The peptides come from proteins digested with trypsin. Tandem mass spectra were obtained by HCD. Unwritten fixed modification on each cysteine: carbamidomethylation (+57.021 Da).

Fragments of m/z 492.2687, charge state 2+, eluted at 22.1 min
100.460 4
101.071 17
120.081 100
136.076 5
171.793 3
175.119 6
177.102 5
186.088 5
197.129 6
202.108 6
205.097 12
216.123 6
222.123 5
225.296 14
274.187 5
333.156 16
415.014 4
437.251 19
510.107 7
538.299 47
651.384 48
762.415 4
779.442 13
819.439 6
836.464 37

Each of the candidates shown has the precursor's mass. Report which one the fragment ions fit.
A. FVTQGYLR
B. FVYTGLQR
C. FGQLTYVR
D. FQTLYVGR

It is C, FGQLTYVR.

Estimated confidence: 99%
Peaks accounted for:
y1: 175.119
y2: 274.187
y3: 437.251
y4: 538.299
y5: 651.384
y6: 779.442
y7: 836.464
b2: 205.097
b3: 333.156
y6-NH3: 762.415
y7-NH3: 819.439
a2: 177.102
int. GQ: 186.088
Q immonium: 101.071
F immonium: 120.081
Y immonium: 136.076